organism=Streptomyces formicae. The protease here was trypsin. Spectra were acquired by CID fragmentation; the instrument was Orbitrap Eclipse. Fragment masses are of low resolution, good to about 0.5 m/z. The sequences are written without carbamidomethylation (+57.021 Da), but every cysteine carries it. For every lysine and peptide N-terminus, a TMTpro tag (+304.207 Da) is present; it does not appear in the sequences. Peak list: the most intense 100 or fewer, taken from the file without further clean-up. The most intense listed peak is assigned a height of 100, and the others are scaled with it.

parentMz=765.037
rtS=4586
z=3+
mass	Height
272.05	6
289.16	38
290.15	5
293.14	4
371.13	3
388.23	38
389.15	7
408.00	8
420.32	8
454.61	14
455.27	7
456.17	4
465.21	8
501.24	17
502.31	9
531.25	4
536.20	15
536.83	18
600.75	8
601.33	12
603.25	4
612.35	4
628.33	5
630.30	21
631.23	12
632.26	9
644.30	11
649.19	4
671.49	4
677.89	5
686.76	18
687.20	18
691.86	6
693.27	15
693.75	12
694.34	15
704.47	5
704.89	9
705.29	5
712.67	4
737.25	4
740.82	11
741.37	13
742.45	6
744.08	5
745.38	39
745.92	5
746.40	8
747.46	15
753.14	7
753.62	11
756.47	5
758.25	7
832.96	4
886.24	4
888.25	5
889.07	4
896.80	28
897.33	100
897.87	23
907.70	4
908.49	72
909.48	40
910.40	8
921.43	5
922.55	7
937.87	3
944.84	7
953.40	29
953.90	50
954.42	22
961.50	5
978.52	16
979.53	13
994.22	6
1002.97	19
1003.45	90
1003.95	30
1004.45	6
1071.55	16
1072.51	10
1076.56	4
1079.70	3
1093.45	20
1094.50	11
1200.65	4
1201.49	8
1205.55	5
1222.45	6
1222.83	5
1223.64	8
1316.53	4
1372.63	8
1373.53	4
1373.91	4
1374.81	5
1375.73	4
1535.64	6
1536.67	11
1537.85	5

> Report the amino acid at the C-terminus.
R, arginine.

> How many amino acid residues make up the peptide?
A total of 16 residues.

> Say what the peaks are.
- y(2), 289.16
- y(3), 388.23
- y(3) iso1, 389.15
- b(1), 420.32
- y(4), 501.24
- b(7) 2+, 600.75
- y(5), 630.30
- b(9)-H2O 2+, 677.89
- b(9) 2+, 687.20
- y(11) 2+, 693.27
- y(6)-NH3, 741.37
- y(6)-NH3 iso1, 742.45
- b(4), 745.38
- b(12) 2+, 897.33
- b(5), 908.49
- b(5) iso1, 909.48
- y(7), 921.43
- b(13) 2+, 953.90
- y(8)-NH3, 961.50
- y(8), 978.52
- b(14) 2+, 1003.45
- b(6), 1071.55
- b(6) iso1, 1072.51
- y(9), 1093.45
- y(9) iso1, 1094.50
- b(7), 1200.65
- y(10)-NH3, 1205.55
- b(9), 1372.63
- b(9) iso1, 1373.53
- b(10), 1535.64

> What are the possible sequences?
DPDLYYEDGYQELVNR - confident

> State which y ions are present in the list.
y2, y3, y4, y5, y7, y8, y9 and y11.

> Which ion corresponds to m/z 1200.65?
Ion b(7) is the peak at m/z 1200.65: the first 7 residues (DPDLYYE), charge 1+.